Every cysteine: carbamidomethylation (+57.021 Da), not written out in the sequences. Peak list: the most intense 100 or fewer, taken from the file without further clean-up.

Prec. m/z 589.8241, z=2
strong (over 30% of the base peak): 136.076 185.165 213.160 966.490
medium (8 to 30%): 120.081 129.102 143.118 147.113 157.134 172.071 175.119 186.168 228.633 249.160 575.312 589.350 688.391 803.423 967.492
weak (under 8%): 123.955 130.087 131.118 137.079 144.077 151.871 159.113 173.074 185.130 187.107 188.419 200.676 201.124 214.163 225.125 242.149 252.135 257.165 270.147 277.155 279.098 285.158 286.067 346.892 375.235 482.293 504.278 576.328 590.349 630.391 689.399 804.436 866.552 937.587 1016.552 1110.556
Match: VLYDLAESLR (prob. 0.99)
PTMs: none; Elemental formula: C53H87N13O17; Calculated monoisotopic mass: 1177.6343 Da; Precursor mass error: -0.5 ppm; Bond coverage: 6 of 9; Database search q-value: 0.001; Precursor neutral mass: 1177.634 Da
Identified fragments: 136.076 [imm Y], 137.079 [imm Y iso1], 157.134 [LA-CO internal], 175.119 [y1], 185.130 [LA internal], 185.165 [a2], 186.168 [a2 iso1], 201.124 [SL internal], 213.160 [b2], 214.163 [b2 iso1], 249.160 [LY-CO internal], 277.155 [LY internal], 279.098 [YD internal], 375.235 [y3], 504.278 [y4], 575.312 [y5], 803.423 [y7], 966.490 [y8], 967.492 [y8 iso1]

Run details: Proteins were proteolysed with trypsin. Fragmentation was carried out by HCD, with Q Exactive HF as the instrument.